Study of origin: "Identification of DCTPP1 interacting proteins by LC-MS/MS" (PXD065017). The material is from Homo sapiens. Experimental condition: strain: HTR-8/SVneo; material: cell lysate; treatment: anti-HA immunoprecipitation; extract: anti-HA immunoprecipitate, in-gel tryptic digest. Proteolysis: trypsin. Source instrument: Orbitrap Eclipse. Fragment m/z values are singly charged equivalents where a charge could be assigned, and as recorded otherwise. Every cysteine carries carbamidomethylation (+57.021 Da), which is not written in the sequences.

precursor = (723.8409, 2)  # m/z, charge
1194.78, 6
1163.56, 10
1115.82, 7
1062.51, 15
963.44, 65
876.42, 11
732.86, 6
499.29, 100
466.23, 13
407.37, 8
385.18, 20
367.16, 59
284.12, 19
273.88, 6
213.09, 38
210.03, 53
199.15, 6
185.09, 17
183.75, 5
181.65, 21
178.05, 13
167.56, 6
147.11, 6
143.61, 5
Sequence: [Delta:H(2)C(2)]-GEATVSFDDPPSAK
Certainty: 0.85
Next best: another sequence or form [0.15]
PTMs: an acetaldehyde adduct on the N-terminus; Monoisotopic mass: 1445.6674 Da; Share of listed intensity explained: 72%; Cleavages seen: 7 of 13; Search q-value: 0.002
Fragment ions: 147.11 y1, 185.09 a2, 213.09 b2, 284.12 b3, 367.16 b4-H2O, 385.18 b4, 466.23 b5-H2O, 499.29 y5, 876.42 y8, 963.44 y9, 1062.51 y10, 1163.56 y11